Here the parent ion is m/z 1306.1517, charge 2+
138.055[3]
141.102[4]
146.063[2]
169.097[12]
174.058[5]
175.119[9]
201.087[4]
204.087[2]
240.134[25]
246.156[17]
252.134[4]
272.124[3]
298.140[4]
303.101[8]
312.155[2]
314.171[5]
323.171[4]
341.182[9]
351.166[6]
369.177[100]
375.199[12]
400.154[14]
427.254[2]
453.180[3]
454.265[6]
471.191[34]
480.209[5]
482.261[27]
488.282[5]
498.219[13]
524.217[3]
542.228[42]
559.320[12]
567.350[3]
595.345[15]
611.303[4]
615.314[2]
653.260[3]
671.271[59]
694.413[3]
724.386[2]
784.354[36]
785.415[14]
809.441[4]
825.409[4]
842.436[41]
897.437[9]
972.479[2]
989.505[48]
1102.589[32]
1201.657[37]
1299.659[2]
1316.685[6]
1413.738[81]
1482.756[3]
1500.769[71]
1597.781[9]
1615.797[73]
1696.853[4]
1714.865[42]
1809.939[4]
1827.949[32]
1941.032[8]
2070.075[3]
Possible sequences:
- [Acetyl]-MEPAAEILVDSPDVIFGPEAIEAR	confident, 99%
Modifications: acetylation on the N-terminus; Monoisotopic mass: 2610.2887 Da; Intensity explained: 94%; Bond coverage: 22 of 23; Protein: Inositol-3-phosphate synthase 1 (Isyna1, Q6AYK3); Neutral mass: 2610.289 Da; Residues whose order the peaks leave open: P18-E19
Peaks accounted for: internal-PA-CO at 141.102, a1 at 146.063, internal-PA at 169.097, b1 at 174.058, y1 at 175.119, internal-AE at 201.087, internal-PAA at 240.134, y2 at 246.156, internal-AAE at 272.124, internal-EPA at 298.140, b2 at 303.101, internal-PDV at 312.155, internal-AEI at 314.171, internal-EPAA at 369.177, y3 at 375.199, b3 at 400.154, internal-AEIL at 427.254, b4-H2O at 453.180, b4 at 471.191, internal-PAAEI at 482.261, y4 at 488.282, b5-H2O at 524.217, b5 at 542.228, y5 at 559.320, internal-PAAEIL at 595.345, internal-PEAIEA at 611.303, b6-H2O at 653.260, b6 at 671.271, b7 at 784.354, y7 at 785.415, y8-NH3 at 825.409, y8 at 842.436, b8 at 897.437, y9-NH3 at 972.479, y9 at 989.505, y10 at 1102.589, y11 at 1201.657, y12-NH3 at 1299.659, y12 at 1316.685, y13 at 1413.738, y14-H2O at 1482.756, y14 at 1500.769, y15-H2O at 1597.781, y15 at 1615.797, y16-H2O at 1696.853, y16 at 1714.865, y17-H2O at 1809.939, y17 at 1827.949, y18 at 1941.032, y19 at 2070.075

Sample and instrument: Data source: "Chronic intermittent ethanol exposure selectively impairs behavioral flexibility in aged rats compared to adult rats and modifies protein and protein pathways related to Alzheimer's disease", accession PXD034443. Origin (species): Rattus norvegicus. Hippocampus homogenized in 8 M urea/HEPES by sonication, reduced with TCEP, alkylated with iodoacetamide, trypsin digested; TMTpro labelled, fractionated, phosphopeptides enriched for phospho runs; analysed on Q Exactive HF. Recorded for this sample: material: hippocampus; time: aged (70 weeks old at start); tmt mix: ethanol gavage and water gavage rats; fraction: 8. The protease used was trypsin. These spectra were measured on Q Exactive HF.